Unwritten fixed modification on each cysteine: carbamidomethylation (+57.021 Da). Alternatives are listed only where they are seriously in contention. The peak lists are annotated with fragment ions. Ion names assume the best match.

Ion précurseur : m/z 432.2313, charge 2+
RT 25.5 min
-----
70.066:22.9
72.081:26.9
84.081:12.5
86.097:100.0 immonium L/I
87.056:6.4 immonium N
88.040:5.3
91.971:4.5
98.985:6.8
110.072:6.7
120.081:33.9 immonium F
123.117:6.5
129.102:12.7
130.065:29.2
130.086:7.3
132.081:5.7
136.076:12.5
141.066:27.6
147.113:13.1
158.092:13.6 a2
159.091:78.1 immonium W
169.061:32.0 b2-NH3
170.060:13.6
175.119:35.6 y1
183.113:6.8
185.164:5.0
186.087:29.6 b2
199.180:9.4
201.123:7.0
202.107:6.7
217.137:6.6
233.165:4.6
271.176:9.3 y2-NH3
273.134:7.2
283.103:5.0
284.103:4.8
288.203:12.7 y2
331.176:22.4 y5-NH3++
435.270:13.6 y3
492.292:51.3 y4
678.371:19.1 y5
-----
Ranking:
  ANWGFLR (prob. 98%)
PTMs: none | Calculated monoisotopic mass: 862.4450 Da | Bonds covered: 5 of 6 | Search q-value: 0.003 | Order taken from the database: A1-N2

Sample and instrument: Proteolysis: trypsin. Instrument: Q Exactive (fragmentation by HCD).